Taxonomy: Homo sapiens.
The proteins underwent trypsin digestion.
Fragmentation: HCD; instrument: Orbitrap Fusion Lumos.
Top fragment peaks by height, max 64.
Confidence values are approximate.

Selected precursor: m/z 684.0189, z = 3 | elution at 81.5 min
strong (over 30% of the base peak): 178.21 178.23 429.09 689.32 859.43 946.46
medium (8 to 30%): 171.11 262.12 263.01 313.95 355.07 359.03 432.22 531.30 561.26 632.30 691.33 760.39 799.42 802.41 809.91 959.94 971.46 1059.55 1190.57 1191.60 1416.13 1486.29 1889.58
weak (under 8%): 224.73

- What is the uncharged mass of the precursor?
  A neutral mass of 2049.035 Da follows from (m/z − 1.00728) × 3.

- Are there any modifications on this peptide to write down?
  Yes. Modification list: a diglycine remnant of ubiquitin on K7.

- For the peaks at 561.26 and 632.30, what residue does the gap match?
  Here the gap is 71.04, a match for alanine (A) with its residue mass of 71.04.

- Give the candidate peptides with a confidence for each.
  {"VAFNVSK(gg)MLSGIGAEGEAR": 0.99}

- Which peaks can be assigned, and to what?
  171.11: b2
262.12: internal FN
432.22: b4
531.30: b5
561.26: y5
632.30: y6
689.32: y7
760.39: y14++
802.41: y8
809.91: b15++
859.43: y9
946.46: y10
1059.55: y11
1190.57: y12
1191.60: b10

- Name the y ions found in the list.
  y5, y6, y7, y8, y9, y10, y11, y12 and y14.

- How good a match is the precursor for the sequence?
  Against the calculated m/z of 684.0177, the error is +1.7 ppm.

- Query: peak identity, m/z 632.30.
  The peak at m/z 632.30 belongs to y6, i.e. the last 6 residues (AEGEAR), charge 1+.